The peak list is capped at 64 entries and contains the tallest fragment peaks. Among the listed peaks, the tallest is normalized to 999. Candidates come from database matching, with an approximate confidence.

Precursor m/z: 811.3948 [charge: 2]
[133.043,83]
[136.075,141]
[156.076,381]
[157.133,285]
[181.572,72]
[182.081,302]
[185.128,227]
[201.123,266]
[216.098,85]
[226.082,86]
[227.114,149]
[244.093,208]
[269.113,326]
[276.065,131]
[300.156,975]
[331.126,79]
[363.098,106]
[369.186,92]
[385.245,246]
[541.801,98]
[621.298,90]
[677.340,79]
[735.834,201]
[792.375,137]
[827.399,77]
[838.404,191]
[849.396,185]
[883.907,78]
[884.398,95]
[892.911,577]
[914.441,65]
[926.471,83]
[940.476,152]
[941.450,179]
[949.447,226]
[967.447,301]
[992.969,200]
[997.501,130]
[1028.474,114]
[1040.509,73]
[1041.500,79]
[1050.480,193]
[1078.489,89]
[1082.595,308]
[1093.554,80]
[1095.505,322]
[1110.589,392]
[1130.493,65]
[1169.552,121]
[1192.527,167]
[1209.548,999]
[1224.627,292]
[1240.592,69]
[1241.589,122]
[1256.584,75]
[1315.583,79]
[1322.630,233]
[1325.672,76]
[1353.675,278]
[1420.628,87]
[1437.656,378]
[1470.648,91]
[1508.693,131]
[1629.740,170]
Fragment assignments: y1 +Y at 182.08, y2 +S at 269.11, y7 at 838.40, y8 +E at 967.45, y9 +Q at 1095.51, y10 +N at 1209.55, y11 +I at 1322.63, y12 +D at 1437.66, y13 +A at 1508.69, b2 +LA at 185.13, b3 +D at 300.16, b8 at 940.48, b9 +G at 997.50, b10 +I at 1110.59, b11 +N at 1224.63, b12 +E at 1353.68, b12^2 at 677.34, y10-17 at 1192.53, y12-17 at 1420.63, b10-17 at 1093.55, a2 at 157.13, a10 at 1082.60, a12 at 1325.67, int. NE-28 at 216.10, int. NE-18 at 226.08, int. NE at 244.09, int. NES at 331.13, Imm-Y at 136.08
Rank 1: LADINQERGINESY
Confidence: 99%
Alternatives: nothing close
Elemental formula: C68H108N20O26 | Cleavages seen: 13 of 13 | Source protein: Palmitoyl-protein thioesterase 1 (PPT1, P50897) | Residues: 202-215 | Neutral mass: 1620.775 Da | Order taken from the database: none

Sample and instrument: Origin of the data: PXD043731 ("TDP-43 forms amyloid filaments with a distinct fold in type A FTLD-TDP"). The material is from Homo sapiens. Sarkosyl-insoluble, pronase-treated TDP-43 filaments dissolved in HFIP, reduced, alkylated, chymotrypsin-digested, STAGE-tip fractionated; nanoLC C18 (HSS T3) on Orbitrap Eclipse, DDA HCD MS2. Proteins were cut into peptides with chymotrypsin. MS instrument: Orbitrap Eclipse | fragmentation: HCD.